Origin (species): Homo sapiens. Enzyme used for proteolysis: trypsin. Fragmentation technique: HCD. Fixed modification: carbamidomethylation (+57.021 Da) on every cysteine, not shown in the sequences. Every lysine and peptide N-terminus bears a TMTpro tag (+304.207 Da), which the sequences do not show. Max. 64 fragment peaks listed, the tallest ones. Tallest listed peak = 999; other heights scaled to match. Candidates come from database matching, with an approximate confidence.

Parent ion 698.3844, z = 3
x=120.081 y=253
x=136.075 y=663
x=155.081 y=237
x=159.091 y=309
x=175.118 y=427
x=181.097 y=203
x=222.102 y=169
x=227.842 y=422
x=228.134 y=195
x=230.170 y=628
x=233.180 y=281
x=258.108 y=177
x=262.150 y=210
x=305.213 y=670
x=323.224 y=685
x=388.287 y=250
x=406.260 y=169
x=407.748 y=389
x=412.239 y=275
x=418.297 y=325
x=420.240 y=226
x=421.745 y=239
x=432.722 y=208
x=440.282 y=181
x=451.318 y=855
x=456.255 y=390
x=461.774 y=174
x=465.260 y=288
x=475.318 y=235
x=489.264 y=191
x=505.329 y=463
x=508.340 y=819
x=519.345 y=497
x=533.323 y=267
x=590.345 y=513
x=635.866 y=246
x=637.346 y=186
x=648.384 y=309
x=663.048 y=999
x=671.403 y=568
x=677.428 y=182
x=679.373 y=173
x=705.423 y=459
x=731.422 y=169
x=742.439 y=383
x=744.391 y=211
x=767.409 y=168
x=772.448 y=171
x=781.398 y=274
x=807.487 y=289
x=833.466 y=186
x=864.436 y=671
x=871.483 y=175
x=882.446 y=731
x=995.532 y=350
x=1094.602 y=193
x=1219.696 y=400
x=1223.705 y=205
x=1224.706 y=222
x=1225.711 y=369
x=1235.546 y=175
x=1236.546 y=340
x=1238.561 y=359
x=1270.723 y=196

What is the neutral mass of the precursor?
2092.131 Da, found by subtracting 1.00728 from the m/z and multiplying the difference by 3.

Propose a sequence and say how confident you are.
#1 ASSSSGTIVQEAYGK: 0.99

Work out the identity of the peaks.
136.075 (imm Y), 305.213 (intact tag), 451.318 (y1), 508.340 (y2), 637.346 (b4), 671.403 (y3), 742.439 (y4), 781.398 (b6), 864.436 (b7-H2O), 871.483 (y5), 882.446 (b7), 995.532 (b8), 1094.602 (b9)